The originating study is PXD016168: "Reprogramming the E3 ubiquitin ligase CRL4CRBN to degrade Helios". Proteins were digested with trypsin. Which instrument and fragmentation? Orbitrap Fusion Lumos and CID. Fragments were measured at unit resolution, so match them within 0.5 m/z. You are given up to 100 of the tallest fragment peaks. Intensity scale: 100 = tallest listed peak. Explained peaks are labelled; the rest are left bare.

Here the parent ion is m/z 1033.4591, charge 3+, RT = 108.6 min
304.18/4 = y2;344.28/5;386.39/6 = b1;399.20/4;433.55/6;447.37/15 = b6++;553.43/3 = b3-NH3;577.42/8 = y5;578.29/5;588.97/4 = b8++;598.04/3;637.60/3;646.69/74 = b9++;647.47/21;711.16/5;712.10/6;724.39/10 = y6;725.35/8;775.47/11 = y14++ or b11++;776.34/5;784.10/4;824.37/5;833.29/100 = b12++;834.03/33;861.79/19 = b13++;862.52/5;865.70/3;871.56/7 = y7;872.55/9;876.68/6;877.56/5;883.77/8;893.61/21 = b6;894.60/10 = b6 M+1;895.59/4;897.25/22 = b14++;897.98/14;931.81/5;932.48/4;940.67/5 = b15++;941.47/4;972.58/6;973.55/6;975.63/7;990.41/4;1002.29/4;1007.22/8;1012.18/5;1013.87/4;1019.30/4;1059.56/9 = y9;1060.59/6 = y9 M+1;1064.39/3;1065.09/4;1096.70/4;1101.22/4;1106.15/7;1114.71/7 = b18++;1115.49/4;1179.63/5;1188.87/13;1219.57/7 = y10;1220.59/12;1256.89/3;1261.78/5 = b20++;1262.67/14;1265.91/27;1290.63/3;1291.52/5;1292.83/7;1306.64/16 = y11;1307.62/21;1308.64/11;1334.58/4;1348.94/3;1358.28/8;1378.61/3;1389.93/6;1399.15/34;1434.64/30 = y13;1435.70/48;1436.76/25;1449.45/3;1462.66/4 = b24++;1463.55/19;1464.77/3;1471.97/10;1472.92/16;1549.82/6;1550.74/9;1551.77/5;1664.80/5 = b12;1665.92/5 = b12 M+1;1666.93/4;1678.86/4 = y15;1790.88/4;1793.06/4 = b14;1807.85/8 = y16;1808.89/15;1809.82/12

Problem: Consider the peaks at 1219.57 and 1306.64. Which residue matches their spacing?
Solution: The gap is 87.07, which matches serine (S), residue mass 87.03.

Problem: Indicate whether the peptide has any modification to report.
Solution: Yes. Reportable: a TMT 6/10/11-plex tag on the N-terminus and carbamidomethylation on C16.

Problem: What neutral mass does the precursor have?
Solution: Taking the proton mass 1.00728 off the m/z and then multiplying by 3 gives 3097.355 Da.

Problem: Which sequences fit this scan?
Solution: (tmt)-RPSPPEPWDEEDGASC(cam)STFFGSEER - very strong

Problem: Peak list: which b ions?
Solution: b1, b6, b8, b9, b12, b13, b14, b15, b18, b20 and b24.

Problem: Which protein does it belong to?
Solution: PHD and RING finger domain-containing protein 1 (PHRF1, Q9P1Y6), residues 934 to 958.